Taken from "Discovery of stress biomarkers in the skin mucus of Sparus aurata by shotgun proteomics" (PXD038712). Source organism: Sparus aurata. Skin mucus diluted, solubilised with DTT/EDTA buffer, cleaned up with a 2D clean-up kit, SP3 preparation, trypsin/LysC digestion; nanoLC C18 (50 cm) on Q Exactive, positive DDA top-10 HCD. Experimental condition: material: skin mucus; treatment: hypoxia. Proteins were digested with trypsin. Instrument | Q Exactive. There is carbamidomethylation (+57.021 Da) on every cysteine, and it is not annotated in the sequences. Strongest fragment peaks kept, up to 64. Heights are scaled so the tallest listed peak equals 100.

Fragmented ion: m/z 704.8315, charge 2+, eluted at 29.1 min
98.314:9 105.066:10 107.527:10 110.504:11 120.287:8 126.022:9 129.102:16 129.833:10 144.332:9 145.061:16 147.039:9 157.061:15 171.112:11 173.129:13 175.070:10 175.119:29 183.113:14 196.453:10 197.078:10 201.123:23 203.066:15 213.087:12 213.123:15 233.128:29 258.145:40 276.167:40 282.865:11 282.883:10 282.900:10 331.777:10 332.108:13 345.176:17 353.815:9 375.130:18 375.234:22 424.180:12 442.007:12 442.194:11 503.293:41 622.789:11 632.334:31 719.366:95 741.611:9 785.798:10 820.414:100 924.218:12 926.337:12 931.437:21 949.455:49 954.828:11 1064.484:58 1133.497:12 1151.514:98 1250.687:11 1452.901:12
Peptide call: SGLSDETSEQVTR (prob. 99%)
Monoisotopic mass: 1407.6478 Da
Precursor error: +0.5 ppm
Intensity explained: 66%
Cleavages seen: 11 of 12
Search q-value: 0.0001
Taxon: Sparus aurata
Marked peaks:
98.314 9 unassigned
105.066 10 unassigned
107.527 10 unassigned
110.504 11 unassigned
120.287 8 unassigned
126.022 9 unassigned
129.102 16 unassigned
129.833 10 unassigned
144.332 9 unassigned
145.061 16 b2+
147.039 9 unassigned
157.061 15 unassigned
171.112 11 internal-GL
173.129 13 internal-LS-CO
175.070 10 internal-SD-CO
175.119 29 y1+
183.113 14 internal-LS-H2O
196.453 10 unassigned
197.078 10 unassigned
201.123 23 internal-LS
203.066 15 internal-SD
213.087 12 unassigned
213.123 15 unassigned
233.128 29 unassigned
258.145 40 b3+
276.167 40 y2+
282.865 11 unassigned
282.883 10 unassigned
282.900 10 unassigned
331.777 10 unassigned
332.108 13 internal-SDE
345.176 17 b4+
353.815 9 unassigned
375.130 18 unassigned
375.234 22 y3+
424.180 12 unassigned
442.007 12 unassigned
442.194 11 b5-H2O+
503.293 41 y4+
622.789 11 unassigned
632.334 31 y5+
719.366 95 y6+
741.611 9 unassigned
785.798 10 unassigned
820.414 100 y7+
924.218 12 unassigned
926.337 12 unassigned
931.437 21 unassigned
949.455 49 y8+
954.828 11 unassigned
1064.484 58 y9+
1133.497 12 b11+
1151.514 98 y10+
1250.687 11 unassigned
1452.901 12 unassigned